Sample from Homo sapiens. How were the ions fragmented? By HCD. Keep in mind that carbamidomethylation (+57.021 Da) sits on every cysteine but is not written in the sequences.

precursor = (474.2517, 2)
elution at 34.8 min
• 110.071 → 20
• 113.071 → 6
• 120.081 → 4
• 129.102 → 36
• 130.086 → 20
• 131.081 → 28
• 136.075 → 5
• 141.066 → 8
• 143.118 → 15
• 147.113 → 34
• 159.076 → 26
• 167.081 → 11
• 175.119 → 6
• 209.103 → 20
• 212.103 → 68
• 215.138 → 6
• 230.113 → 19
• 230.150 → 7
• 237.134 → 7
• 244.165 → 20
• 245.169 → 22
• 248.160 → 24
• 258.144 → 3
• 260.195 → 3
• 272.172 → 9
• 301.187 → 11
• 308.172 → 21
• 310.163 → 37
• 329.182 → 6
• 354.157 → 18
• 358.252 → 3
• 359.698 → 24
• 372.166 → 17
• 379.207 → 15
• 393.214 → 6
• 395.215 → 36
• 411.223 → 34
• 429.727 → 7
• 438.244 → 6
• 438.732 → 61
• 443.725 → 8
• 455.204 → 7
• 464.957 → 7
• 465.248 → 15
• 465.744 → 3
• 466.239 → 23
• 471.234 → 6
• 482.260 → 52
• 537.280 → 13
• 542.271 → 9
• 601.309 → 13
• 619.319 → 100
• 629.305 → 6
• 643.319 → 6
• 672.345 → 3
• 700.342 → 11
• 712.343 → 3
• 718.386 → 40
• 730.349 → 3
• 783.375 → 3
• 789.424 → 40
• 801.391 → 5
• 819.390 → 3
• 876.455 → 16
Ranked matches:
1. ASAVHAYTK	secure
Chemical formula: C42H66N12O13
Calculated monoisotopic mass: 946.4872 Da
Error: +1.7 ppm
Backbone bonds with an ion: 8 of 8
Protein's organism: Homo sapiens
Order not fixed by the main ion series: none
Annotated peaks: 110.071 Imm-H, 129.102 y1-H2O+, 130.086 y1-NH3+, 131.081 a2+, 136.075 Imm-Y, 141.066 b2-H2O+, 147.113 y1+, 159.076 b2+, 209.103 internal HA, 212.103 b3-H2O+, 230.113 b3+, 230.150 y2-H2O+, 237.134 internal VH, 248.160 y2+, 258.144 internal SAV, 301.187 a4+, 308.172 internal AVH, 310.163 y5++, 329.182 b4+, 359.698 y6++, 372.166 internal HAY, 379.207 internal AVHA, 393.214 y3-H2O+, 395.215 y7++, 411.223 y3+, 429.727 y8-H2O++, 438.244 a5+, 438.732 y8++, 465.248 precursor-H2O++, 466.239 b5+, 471.234 internal VHAY, 482.260 y4+, 537.280 b6+, 601.309 y5-H2O+, 619.319 y5+, 672.345 a7+, 700.342 b7+, 718.386 y6+, 783.375 b8-H2O+, 789.424 y7+, 801.391 b8+, 876.455 y8+